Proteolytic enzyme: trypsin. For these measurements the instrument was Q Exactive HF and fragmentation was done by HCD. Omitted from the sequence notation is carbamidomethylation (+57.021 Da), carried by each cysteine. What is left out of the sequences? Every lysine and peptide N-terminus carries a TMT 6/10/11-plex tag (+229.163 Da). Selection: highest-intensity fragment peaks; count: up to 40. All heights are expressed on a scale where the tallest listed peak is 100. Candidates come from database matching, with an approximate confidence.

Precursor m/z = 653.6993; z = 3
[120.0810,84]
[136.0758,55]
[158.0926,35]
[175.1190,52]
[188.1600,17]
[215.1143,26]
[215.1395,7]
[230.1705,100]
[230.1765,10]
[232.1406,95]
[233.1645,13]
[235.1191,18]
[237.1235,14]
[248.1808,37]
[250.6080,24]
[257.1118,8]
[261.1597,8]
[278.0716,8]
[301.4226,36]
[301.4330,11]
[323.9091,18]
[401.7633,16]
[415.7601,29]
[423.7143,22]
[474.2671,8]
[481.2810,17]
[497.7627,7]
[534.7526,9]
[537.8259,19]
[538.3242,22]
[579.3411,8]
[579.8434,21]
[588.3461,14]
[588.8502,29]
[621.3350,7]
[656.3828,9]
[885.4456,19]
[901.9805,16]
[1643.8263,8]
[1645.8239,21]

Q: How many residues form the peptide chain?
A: 13 residues.

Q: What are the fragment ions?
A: 175.1190 = y1 +R, 232.1406 = y2 +G, 474.2671 = y4 +LE, 621.3350 = y5 +F, 885.4456 = y7 +TY, 415.7601 = b4²⁺, 481.2810 = b5²⁺ +M, 537.8259 = b6²⁺ +L, 588.3461 = b7²⁺ +T, 158.0926 = y1-NH3, 215.1143 = y2-NH3, 579.3411 = b7-H2O²⁺, 215.1395 = int LT, 233.1645 = int FL-CO, 261.1597 = int FL, 120.0810 = Imm-F, 136.0758 = Imm-Y, 230.1705 = cleaved tag, 538.3242 = b6²⁺ isotope

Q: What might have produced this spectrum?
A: GKGEMLTYFLEGR
Match confidence: confident

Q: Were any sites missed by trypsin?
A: The enzyme failed to cut after K2, giving a count of 1.

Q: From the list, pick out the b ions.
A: b4, b5, b6 and b7.